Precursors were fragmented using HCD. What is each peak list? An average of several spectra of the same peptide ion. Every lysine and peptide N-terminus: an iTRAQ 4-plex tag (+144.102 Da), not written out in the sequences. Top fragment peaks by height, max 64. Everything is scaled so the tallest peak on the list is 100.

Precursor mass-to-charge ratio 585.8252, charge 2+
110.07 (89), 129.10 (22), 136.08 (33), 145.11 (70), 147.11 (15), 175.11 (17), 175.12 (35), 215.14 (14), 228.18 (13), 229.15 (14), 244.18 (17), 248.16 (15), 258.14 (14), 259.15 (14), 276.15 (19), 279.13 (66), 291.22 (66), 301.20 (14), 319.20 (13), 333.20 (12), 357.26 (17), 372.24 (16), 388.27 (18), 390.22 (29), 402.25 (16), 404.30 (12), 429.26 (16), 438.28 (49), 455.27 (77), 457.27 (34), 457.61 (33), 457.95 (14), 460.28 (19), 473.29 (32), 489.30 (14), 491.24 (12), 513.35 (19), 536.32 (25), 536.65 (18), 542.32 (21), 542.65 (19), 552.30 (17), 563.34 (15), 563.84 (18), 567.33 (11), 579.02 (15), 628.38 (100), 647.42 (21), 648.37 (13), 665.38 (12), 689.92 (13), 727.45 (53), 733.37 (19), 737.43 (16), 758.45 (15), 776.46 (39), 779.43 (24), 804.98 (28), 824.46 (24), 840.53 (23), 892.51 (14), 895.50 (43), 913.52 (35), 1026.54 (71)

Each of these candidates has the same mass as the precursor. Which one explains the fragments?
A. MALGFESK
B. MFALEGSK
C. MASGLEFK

Candidate C. Matched b and y ions per candidate: 5 for A, 3 for B and 9 for C.

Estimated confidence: secure
Assigned peaks: tag ion = 145.11, a1 = 248.16, b1 = 276.15, y1 = 291.22, y2 = 438.28, b4 = 491.24, y3 = 567.33, b6 = 733.37, y5 = 737.43, y6 = 824.46, y7 = 895.50